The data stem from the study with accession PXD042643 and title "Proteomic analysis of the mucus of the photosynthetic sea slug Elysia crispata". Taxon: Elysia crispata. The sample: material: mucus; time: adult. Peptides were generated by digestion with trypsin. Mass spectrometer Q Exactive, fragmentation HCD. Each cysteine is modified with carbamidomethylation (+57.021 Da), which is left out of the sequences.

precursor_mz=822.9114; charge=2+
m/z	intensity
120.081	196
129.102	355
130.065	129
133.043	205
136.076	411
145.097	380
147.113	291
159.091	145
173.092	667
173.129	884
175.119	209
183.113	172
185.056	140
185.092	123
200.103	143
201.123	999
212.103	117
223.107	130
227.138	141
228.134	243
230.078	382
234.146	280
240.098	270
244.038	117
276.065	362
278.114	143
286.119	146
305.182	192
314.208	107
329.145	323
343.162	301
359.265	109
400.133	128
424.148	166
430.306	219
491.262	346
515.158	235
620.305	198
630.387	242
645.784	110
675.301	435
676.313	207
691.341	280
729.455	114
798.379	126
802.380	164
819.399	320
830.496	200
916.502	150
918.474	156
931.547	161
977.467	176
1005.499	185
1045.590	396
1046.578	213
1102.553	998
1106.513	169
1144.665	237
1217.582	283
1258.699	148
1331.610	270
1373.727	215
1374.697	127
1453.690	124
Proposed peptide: SLINDPSVQAEWASK
How sure: 99%
PTMs: none
Formula: C72H113N19O25
Monoisotopic mass: 1643.8155 Da
Mass error: -4.4 ppm
Intensity explained: 43%
Bonds covered: 13 of 14
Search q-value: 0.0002
Precursor neutral mass: 1643.808 Da
Order not fixed by the main ion series: S1-L2
Peak annotations: 201.123 is b2, 1102.553 is y10, 173.129 is a2, 129.102 is y1-H2O, 491.262 is y4, 329.145 is internal QAE, 819.399 is y7, 343.162 is internal IND, 147.113 is y1, 1217.582 is y11, 234.146 is y2, 691.341 is y6, 620.305 is y5, 305.182 is y3, 1005.499 is y9, 183.113 is b2-H2O, 802.380 is y7-NH3, 918.474 is y8, 159.091 is Imm-W, 314.208 is b3